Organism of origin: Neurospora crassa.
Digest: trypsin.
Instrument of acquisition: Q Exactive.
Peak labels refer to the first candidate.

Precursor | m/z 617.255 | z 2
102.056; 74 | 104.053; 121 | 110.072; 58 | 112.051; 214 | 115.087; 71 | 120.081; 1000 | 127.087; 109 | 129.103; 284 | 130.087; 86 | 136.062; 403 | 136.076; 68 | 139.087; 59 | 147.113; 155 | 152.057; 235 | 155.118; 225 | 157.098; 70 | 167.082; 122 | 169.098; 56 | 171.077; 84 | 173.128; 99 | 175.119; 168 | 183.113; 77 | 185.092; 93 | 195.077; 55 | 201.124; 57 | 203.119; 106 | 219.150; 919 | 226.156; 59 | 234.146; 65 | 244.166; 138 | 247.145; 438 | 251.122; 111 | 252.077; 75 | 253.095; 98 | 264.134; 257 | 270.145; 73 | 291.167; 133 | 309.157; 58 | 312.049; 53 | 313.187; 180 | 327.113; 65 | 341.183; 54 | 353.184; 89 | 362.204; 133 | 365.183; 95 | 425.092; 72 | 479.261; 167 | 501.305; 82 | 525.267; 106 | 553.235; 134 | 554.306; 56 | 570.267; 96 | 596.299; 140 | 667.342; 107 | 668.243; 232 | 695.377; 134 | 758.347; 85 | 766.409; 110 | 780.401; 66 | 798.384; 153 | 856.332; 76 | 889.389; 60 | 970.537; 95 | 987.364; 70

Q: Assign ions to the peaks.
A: 104.05 [M immonium] | 120.08 [F immonium] | 129.10 [y1-H2O+] | 130.09 [y1-NH3+] | 147.11 [y1+] | 219.15 [a2+] | 226.16 [y2-H2O+] | 244.17 [y2+] | 247.15 [b2+] | 313.19 [y3-H3PO4+] | 425.09 [int. PC[+57.0215]S[+79.9663]] | 570.27 [y5-H3PO4+] | 668.24 [y5+] | 758.35 [y7-H3PO4+] | 856.33 [y7+] | 889.39 [y8-H3PO4+] | 987.36 [y8+]

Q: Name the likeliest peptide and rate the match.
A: VFMSTPC[+57.0215]S[+79.9663]PK [confident, 98%]

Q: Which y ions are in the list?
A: y1, y2, y5, y7 and y8.

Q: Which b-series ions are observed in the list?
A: b2.

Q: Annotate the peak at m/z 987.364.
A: m/z 987.364 corresponds to y8+, i.e. the last 8 residues (MSTPCSPK), charge 1+.

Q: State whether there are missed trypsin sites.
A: No.